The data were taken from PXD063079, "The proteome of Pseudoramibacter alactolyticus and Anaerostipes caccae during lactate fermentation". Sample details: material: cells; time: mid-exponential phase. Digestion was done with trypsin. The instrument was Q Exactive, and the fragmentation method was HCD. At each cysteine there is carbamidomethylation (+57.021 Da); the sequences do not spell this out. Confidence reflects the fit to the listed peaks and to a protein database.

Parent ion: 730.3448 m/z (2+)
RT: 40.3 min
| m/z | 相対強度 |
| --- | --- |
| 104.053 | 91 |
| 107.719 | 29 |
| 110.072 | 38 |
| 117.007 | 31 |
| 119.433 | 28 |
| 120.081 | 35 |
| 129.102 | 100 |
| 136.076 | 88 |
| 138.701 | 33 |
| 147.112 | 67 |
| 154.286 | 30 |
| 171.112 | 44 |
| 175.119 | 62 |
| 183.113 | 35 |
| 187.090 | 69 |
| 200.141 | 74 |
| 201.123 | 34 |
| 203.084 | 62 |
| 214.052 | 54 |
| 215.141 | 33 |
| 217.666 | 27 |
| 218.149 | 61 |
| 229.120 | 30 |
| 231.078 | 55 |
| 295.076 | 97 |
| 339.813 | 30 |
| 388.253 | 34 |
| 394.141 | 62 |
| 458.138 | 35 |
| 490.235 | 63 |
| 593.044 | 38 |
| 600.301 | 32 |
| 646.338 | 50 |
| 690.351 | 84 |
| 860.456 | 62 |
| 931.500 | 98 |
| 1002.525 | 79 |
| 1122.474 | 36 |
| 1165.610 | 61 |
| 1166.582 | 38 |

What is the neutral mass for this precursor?
Mass (neutral) 1458.675 Da, computed as (m/z − 1.00728) × 2.

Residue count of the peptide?
Its length is 13 residues.

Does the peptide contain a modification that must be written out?
Yes. To be listed: oxidation on M1 and oxidation on M2.

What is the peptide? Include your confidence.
{"M[Oxidation]M[Oxidation]YAATIEEAVAK": "99%"}

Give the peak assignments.
147.112 (y1), 218.149 (y2), 388.253 (y4), 646.338 (y6), 860.456 (y8), 931.500 (y9), 1002.525 (y10), 1165.610 (y11), 295.076 (b2), 458.138 (b3), 129.102 (y1-H2O), 201.123 (y2-NH3), 231.078 (b2-CH4SO), 394.141 (b3-CH4SO), 104.053 (imm(M)), 136.076 (imm(Y))

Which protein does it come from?
Uncharacterized protein (HMP0721_1535, E6MHQ0, Pseudoramibacter alactolyticus), residues 388 to 400.

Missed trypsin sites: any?
Missed sites: 0.